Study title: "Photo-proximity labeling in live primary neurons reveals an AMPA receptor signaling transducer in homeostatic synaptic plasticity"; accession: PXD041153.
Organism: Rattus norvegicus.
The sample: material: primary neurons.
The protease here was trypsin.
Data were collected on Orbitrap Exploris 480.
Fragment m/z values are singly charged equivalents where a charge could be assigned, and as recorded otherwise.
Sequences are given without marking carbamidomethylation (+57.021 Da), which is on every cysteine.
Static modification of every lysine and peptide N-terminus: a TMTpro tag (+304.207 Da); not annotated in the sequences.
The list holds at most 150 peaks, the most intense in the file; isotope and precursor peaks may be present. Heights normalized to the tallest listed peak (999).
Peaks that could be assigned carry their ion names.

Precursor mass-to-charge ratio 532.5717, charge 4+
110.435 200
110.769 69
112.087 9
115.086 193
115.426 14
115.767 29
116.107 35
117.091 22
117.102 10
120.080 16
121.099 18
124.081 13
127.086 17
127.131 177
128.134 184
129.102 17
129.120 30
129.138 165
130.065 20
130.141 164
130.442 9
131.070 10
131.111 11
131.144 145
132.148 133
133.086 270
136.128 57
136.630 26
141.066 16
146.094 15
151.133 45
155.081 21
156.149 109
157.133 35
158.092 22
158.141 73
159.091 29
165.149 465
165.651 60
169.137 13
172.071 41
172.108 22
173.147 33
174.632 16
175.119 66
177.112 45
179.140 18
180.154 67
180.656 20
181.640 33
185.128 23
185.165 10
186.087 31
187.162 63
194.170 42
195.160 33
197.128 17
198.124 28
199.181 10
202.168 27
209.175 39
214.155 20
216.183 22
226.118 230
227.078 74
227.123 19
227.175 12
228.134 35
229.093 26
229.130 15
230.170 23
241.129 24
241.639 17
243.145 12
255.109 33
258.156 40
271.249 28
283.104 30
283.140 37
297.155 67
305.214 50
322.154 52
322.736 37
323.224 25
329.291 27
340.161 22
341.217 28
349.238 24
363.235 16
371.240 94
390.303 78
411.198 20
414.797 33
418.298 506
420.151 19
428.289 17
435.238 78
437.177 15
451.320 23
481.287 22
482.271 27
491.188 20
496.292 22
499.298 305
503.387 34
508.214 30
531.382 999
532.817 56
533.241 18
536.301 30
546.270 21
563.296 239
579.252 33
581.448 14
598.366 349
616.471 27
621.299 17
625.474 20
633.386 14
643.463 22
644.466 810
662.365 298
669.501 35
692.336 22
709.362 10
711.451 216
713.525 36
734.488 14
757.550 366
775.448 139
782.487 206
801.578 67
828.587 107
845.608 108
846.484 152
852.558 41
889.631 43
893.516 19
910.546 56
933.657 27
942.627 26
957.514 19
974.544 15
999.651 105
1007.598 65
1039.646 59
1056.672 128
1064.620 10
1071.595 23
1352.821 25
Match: no confident match